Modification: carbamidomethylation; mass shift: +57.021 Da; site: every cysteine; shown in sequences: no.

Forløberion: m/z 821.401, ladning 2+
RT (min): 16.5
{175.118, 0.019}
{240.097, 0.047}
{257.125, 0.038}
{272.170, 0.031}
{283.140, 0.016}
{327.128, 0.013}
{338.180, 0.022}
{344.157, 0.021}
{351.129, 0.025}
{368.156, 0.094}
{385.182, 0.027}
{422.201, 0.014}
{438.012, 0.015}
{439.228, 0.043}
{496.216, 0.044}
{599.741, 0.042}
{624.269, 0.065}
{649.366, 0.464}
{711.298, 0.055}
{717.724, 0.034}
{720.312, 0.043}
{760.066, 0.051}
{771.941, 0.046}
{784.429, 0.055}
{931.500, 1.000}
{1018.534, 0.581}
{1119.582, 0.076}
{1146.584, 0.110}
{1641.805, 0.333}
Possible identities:
  (-17.03)-QQQQQSPGQPITYR: 99%
Mods: cyclisation to pyroglutamate on the N-terminus; Chemical formula: C70H108N22O24; Calculated monoisotopic mass: 1640.7907 Da; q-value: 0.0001; Taxon: Chlamydomonas reinhardtii; Neutral mass: 1640.787 Da
Fragment ions:
ion	m/z
y8	931.500
y9	1018.534
y5	649.366
y10	1146.584
b3	368.156
b5	624.269
b6	711.298
b2	240.097
b4	496.216
y3	439.228
internal QQ	257.125
internal QQQ	385.182
b3-NH3	351.129
y2	338.180
internal QQS	344.157
y1	175.118
internal PGQ	283.140
y3-NH3	422.201

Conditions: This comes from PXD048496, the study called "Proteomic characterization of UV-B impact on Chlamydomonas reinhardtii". Species: Chlamydomonas reinhardtii. The study examines how UV-B exposure changes the proteome of the green alga Chlamydomonas reinhardtii, with attention to photoprotection and light-harvesting complex proteins. Cells were exposed to UV-B or kept under a UV-B-blocking filter, both under dim white light, for 16 h, in three biological replicates each. Sample details: material: cells, membrane-enriched pellet; treatment: UV-B; time: 16 h; medium: High Salt Medium. Enzyme used for proteolysis: trypsin. Analysis was carried out on Q Exactive HF.